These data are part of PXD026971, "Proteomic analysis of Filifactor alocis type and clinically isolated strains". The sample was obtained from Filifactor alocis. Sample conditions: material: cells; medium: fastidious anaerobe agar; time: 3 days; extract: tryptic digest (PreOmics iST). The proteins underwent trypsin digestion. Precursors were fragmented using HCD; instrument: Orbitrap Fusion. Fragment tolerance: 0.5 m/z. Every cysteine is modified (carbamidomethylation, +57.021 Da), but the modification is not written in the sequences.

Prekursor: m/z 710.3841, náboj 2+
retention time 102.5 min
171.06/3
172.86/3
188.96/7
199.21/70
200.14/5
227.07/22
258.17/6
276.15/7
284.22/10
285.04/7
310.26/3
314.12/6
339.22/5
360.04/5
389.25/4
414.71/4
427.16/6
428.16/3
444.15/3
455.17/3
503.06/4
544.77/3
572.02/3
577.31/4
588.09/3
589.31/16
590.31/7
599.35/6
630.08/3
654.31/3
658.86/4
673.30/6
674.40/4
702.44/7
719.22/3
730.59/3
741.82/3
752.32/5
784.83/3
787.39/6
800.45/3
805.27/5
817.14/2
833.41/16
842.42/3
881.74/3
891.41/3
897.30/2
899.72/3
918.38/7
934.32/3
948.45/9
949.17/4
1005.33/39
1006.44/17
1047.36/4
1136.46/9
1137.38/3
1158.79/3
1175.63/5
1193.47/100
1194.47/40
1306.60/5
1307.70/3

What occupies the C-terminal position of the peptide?
The residue is lysine (K).

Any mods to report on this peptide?
No reportable modification.

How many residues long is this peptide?
Its length is 13 residues.

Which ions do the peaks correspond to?
276.15 → y2 +EK
389.25 → y3 +I
589.31 → y5 +SL
702.44 → y6 +L
833.41 → y7 +M
948.45 → y8 +D
1005.33 → y9 +G
1136.46 → y10 +M
1193.47 → y11 +G
1306.60 → y12 +L
227.07 → b2 +IL
284.22 → b3 +G
918.38 → b9
258.17 → y2-H2O
199.21 → a2
444.15 → a5
590.31 → y5 iso1
1006.44 → y9 iso1
1137.38 → y10 iso1
1194.47 → y11 iso1
1307.70 → y12 iso1

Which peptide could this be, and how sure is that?
ILGMGDMLSLIEK
Assignment confidence: 99%

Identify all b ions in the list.
b2, b3 and b9.

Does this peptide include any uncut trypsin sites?
None present.

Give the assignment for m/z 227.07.
Assignment for m/z 227.07: b2, i.e. the first 2 residues (IL), charge 1+.

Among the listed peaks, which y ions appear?
y2, y3, y5, y6, y7, y8, y9, y10, y11 and y12.